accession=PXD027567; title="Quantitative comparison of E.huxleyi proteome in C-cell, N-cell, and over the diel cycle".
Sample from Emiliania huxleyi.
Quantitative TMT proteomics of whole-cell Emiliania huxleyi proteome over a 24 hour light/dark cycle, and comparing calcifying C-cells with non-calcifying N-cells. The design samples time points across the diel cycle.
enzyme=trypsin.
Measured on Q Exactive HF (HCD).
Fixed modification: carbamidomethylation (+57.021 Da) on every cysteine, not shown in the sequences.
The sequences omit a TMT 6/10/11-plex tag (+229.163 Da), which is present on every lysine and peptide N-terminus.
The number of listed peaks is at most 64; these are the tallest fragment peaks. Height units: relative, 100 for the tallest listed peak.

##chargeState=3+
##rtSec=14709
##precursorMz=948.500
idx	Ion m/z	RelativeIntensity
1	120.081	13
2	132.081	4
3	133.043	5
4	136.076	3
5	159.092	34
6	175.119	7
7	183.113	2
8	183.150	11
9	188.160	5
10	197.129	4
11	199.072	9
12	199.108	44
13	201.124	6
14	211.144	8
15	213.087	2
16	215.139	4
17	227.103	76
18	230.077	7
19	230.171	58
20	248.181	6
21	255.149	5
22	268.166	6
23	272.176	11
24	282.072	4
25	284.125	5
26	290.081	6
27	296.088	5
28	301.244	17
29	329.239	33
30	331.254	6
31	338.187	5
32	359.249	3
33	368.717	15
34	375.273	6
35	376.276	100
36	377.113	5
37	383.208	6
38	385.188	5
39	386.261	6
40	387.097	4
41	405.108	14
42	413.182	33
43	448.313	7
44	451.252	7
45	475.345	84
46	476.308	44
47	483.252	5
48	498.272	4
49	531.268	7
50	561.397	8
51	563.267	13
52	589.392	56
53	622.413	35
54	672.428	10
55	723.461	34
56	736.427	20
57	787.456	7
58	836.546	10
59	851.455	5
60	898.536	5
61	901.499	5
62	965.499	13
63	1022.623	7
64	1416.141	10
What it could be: {"VFIM[Oxidation]DNCEDLIPEWLTFVK": "99%"}
PTMs: oxidation on M4 | Monoisotopic mass: 2842.4691 Da | Explained intensity: 82% | Bond coverage: 12 of 18 | Residues whose order the peaks leave open: C7-E13
Labelled peaks:
y1	376.276
y2	475.345
internal PE	227.103
tag ion	230.171
b3	589.392
b2	476.308
internal PE-CO	199.108
y3	622.413
Imm-W	159.092
y4	723.461
b1	329.239
internal PEW	413.182
b4	736.427
a1	301.244
internal CED	405.108
Imm-F	120.081
b6	965.499
internal IP-CO	183.150
b4-CH4SO	672.428
y5	836.546
a3	561.397
internal IP	211.144
b5-CH4SO	787.456
y6	1022.623
internal DN	230.077
a2	448.313
internal CE	290.081
b5	851.455
Imm-C(cam)	133.043
internal M[Oxidation]DN	377.113
b6-CH4SO	901.499
internal LT-H2O	197.129
internal CED-H2O	387.097
internal LT	215.139
y1-NH3	359.249